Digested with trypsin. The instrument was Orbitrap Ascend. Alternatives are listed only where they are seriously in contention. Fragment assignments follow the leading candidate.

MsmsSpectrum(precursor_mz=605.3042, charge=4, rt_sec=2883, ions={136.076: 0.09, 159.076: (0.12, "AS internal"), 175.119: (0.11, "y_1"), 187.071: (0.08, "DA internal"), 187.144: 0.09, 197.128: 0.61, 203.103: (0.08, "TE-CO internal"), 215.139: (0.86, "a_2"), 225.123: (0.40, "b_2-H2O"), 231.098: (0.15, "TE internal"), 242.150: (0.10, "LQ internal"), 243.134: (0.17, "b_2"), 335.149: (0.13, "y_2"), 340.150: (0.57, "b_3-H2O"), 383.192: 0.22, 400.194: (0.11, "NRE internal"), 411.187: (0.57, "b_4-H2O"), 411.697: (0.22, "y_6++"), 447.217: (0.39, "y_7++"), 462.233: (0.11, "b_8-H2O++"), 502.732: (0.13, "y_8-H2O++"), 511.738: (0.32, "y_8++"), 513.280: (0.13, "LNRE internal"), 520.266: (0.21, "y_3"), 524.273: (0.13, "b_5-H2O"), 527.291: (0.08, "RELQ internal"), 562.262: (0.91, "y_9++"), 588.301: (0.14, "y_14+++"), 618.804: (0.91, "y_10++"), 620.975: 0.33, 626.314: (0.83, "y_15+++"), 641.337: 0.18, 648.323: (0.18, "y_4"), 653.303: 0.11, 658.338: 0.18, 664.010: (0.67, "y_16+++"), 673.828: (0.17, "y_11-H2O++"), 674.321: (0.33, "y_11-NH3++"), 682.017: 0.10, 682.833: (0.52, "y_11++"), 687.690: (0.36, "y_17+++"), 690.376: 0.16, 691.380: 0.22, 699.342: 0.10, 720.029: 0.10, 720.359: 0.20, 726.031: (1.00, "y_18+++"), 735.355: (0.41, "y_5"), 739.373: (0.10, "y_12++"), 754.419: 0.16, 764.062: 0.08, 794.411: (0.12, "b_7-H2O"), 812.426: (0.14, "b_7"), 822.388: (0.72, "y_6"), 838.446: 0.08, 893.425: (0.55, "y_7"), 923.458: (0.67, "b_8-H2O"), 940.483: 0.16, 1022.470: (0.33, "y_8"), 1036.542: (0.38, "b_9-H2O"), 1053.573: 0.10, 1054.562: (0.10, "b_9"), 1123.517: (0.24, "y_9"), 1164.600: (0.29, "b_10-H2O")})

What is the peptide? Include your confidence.
ELDALNRELQLTEASSQK[+57.0215]C[+57.0215]R (90%)

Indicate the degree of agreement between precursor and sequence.
Theoretical m/z = 605.3065, thus error = -3.8 ppm.